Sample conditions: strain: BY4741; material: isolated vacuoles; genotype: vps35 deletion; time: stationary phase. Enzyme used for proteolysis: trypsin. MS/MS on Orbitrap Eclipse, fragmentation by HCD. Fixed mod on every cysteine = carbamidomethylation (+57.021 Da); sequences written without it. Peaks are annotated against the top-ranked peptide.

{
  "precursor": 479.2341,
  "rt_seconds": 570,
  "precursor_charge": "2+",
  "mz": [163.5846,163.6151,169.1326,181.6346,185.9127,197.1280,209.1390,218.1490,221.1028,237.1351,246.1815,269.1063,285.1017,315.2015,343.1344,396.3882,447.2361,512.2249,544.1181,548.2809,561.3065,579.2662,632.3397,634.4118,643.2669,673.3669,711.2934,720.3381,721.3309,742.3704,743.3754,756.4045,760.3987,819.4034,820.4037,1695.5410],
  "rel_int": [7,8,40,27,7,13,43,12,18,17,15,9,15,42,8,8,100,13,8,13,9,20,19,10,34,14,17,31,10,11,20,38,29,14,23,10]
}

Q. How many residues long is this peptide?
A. Residues: 8.

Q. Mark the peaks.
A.
- 218.15: y2 +AK
- 315.20: y3 +P
- 673.37: y6 +LNM
- 820.40: y7 +M[Oxidation]
- 285.10: b2 +HM[Oxidation]
- 512.22: b4 +LN
- 643.27: b5 +M
- 756.40: y7-CH4SO
- 221.10: b2-CH4SO
- 579.27: b5-CH4SO
- 447.24: p-CH4SO^2

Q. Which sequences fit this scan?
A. {"HM[Oxidation]LNMPAK": "very high"}

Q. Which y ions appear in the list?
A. y2, y3, y6 and y7.